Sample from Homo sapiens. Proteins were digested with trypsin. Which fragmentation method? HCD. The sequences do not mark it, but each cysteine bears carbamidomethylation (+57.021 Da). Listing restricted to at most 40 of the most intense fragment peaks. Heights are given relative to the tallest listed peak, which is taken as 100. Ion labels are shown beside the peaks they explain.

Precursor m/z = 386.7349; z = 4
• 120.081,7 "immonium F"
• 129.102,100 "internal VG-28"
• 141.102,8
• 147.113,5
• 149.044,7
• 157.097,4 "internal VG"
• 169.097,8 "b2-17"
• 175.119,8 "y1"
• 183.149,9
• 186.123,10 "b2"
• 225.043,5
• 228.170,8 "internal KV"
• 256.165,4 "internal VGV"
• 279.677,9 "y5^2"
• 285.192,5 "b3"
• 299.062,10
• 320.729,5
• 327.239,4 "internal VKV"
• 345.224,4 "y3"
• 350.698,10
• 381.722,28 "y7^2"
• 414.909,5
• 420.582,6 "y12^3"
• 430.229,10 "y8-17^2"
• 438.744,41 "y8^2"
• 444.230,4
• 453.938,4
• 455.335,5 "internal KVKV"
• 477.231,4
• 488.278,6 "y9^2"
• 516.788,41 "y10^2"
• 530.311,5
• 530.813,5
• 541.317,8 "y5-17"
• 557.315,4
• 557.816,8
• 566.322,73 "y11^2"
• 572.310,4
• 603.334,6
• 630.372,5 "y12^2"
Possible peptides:
* GKVKVGVNGFGRIGR - 99%
Mods: none | Theoretical neutral mass: 1542.9107 Da | Share of listed intensity explained: 78% | Backbone bonds with an ion: 10 of 14